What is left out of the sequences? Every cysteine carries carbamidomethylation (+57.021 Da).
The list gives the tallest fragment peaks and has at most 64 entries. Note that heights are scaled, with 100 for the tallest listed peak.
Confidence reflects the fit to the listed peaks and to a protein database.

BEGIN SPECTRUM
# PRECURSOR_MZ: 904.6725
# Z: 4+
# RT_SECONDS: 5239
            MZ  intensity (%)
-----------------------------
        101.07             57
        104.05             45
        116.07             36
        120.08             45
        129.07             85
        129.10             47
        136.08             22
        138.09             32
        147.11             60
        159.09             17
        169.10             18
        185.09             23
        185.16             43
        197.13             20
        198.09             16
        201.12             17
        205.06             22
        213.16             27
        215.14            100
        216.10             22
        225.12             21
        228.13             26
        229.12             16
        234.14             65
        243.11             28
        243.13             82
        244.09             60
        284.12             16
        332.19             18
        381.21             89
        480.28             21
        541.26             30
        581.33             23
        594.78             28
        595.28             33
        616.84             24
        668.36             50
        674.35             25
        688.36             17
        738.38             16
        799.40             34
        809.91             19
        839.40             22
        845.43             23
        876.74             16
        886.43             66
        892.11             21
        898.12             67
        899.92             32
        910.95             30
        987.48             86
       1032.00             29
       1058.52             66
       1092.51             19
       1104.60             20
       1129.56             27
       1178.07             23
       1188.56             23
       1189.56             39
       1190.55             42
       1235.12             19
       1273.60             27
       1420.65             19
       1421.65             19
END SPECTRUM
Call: GADPSLGEIHLSAVQEAM(+15.99)NQMM(+15.99)GSAATSMSTVFSK (prob. 45%); GADPSLGEIHLSAVQEAMNQM(+15.99)M(+15.99)GSAATSMSTVFSK (prob. 35%); GADPSLGEIHLSAVQEAM(+15.99)NQM(+15.99)MGSAATSMSTVFSK (prob. 15%)
The fragments leave the site open.
Organism: Bacillus subtilis | Measured neutral mass: 3614.661 Da
Peak annotations, taking the likeliest candidate:
  101.07 a2
  104.05 immonium M
  120.08 immonium F
  129.07 b2
  129.10 y1-H2O
  147.11 y1
  185.09 int(PS)
  201.12 int(SL)
  205.06 int(M(+15.99)G)
  215.14 int(EI-CO)
  216.10 a3
  225.12 int(EI-H2O)
  228.13 int(VQ)
  234.14 y2
  243.11 int(NQ)
  243.13 int(EI)
  244.09 b3
  284.12 int(ADP)
  381.21 y3
  480.28 y4
  541.26 b6
  581.33 y5
  668.36 y6
  674.35 b14(2+)
  738.38 b15(2+)
  799.40 y7
  886.43 y8
  987.48 y9
  1058.52 y10
  1092.51 y31(3+)
  1129.56 y11
  1273.60 y13
  1420.65 y14
  1421.65 y14 isotope

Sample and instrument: Organism(s): Bacillus subtilis subsp. subtilis str. 168. The digesting enzyme was trypsin. Measurements were performed with Q Exactive HF as the instrument.